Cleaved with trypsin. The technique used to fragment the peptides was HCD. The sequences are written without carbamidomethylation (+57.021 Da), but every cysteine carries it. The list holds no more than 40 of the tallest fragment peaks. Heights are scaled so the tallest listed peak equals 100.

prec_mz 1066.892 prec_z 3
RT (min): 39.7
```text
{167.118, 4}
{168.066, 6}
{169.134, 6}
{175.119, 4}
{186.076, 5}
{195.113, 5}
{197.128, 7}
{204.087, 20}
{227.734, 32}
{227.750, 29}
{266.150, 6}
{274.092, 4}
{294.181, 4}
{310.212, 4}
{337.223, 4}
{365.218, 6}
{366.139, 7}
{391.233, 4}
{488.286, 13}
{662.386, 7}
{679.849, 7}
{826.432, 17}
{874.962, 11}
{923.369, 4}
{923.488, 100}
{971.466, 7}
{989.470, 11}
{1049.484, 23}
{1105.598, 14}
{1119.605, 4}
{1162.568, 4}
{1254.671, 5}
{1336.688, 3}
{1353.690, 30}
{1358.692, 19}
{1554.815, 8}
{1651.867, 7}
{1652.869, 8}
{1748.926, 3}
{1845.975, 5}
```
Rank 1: VSTETSSPLSPPAVPPPPVPVLPGTSSSQTER (highly likely, 90%)
Modifications: none
Intensity explained: 72%
Residues whose order the peaks leave open: V1-S10, P11-V14, P18-V19, P20-V21, P23-E31
Ions assigned: 923.488 = y18^2+ | 1353.690 = b14 | 1049.484 = y10 | 1358.692 = y13 | 826.432 = y16^2+ | 1105.598 = y22^2+ | 488.286 = PPPPV internal | 874.962 = y17^2+ | 989.470 = b10 | 1554.815 = y15 | 1652.869 = y16 isotope | 679.849 = y13^2+ | 971.466 = b10-H2O | 197.128 = VP internal | 1651.867 = y16 | 365.218 = PPAV internal | 169.134 = VP-CO internal | 266.150 = PPA internal | 1845.975 = y18 | 195.113 = PP internal | 167.118 = PP-CO internal | 294.181 = VPP internal | 310.212 = PVL internal | 1162.568 = y11 | 175.119 = y1 | 391.233 = VPPP internal | 1748.926 = y17